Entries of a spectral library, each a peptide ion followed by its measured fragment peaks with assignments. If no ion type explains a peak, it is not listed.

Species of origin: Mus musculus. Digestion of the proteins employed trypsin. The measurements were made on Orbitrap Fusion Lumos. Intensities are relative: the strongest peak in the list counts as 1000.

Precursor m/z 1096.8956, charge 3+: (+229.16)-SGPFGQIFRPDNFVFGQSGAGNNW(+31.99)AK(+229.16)
230.171: 1000 cleaved tag;
803.427: 385 b6;
376.277: 295 y1;
648.357: 250 y3-NH3;
447.314: 249 y2;
317.203: 231 b1;
716.384: 204 b11++;
120.081: 183 Imm-F;
374.225: 173 b2;
916.510: 160 b7;
289.208: 149 a1;
618.346: 132 b4;
590.351: 127 a4;
675.368: 124 b5;
1202.652: 121 b9-NH3;
775.432: 114 a6;
327.131: 107 internal PDN;
950.490: 89 y6;
779.427: 87 y4;
665.383: 85 y3;
1063.577: 85 b8;
1431.760: 71 b11;
847.441: 69 b13++ M+1;
186.088: 68 internal GQ;
773.406: 63 b12++;
1078.548: 63 y8;
1165.581: 61 y9;
474.199: 59 internal PDNF;
610.344: 58 b9++;
888.516: 57 a7;
346.230: 54 a2;
846.940: 48 b13++;
1021.529: 48 y7;
430.209: 46 internal PFGQ;
213.087: 42 internal PD;
893.469: 40 y5;
896.476: 35 b14++;
1350.663: 31 y11;
333.157: 30 internal FGQ;
573.268: 28 internal PDNFV;
302.150: 28 internal GPF;
216.098: 26 internal QS;
471.278: 25 b3;
1414.731: 25 b11-NH3;
1497.732: 24 y12;
333.120: 22 internal NW(+31.99);
155.082: 21 internal GP;
1062.549: 21 b17++;
647.371: 21 y3-H2O;
1035.582: 20 a8;
1219.681: 20 b9;
198.088: 20 internal QS-H2O;
970.009: 20 b15++;
933.463: 20 y6-NH3;
1148.560: 20 y9-NH3;
361.188: 20 internal NFV;
262.119: 19 internal NF
P(correct): 90%

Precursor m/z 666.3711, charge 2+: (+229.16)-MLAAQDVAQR
230.171: 1000 cleaved tag;
175.119: 422 y1;
859.455: 301 b6;
473.284: 267 y4;
361.211: 171 b1;
545.333: 146 b3;
474.294: 117 b2;
616.370: 112 b4;
286.152: 100 y2-NH3;
333.217: 83 a1;
858.444: 79 y8;
971.529: 73 y9;
158.093: 57 y1-NH3;
303.178: 49 y2;
787.407: 43 y7;
315.131: 34 internal AQD;
958.522: 34 b7;
842.427: 30 b6-NH3;
1158.624: 28 b9 M+1;
446.300: 26 a2;
1157.624: 26 b9;
357.189: 24 y3-NH3;
1029.562: 23 b8;
588.310: 23 y5;
386.168: 20 internal AAQD
P(correct): 99%

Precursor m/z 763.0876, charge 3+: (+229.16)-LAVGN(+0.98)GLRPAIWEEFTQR
230.171: 1000 cleaved tag;
802.426: 275 y13++ M+1;
343.255: 274 b1;
120.081: 253 Imm-F;
175.119: 252 y1;
414.292: 224 b2;
159.092: 207 Imm-W;
685.410: 207 b5;
1277.639: 201 y10 M+1;
801.925: 184 y13++;
315.260: 179 a1;
1276.635: 173 y10;
570.383: 93 b4;
680.339: 92 y5;
742.431: 85 b6;
551.295: 83 y4;
513.361: 77 b3;
158.093: 63 y1-NH3;
995.462: 61 y7;
282.182: 56 internal PAI;
809.380: 56 y6;
506.315: 50 b8++;
804.961: 50 b13++ M+1;
1108.545: 47 y8;
804.460: 46 b13++;
286.151: 41 y2-NH3;
327.215: 38 internal GLR;
859.441: 36 y14++;
994.586: 35 b8-NH3
P(correct): 99%

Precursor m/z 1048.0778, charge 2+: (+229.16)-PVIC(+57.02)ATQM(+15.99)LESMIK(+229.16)
230.171: 1000 cleaved tag;
376.276: 349 y1;
426.292: 295 b2;
398.298: 150 a2;
539.377: 102 b3;
699.407: 85 b4;
770.446: 67 b5;
489.361: 62 y2;
511.382: 54 a3;
671.411: 51 a4;
707.434: 50 y4;
999.553: 46 b7;
327.224: 44 b1;
620.403: 41 y3;
871.492: 38 b6;
1082.590: 36 b8-CH4SO;
981.542: 25 b7-H2O;
1160.652: 24 y8-CH4SO;
818.461: 23 y5-H2O;
843.503: 21 a6
P(correct): 99%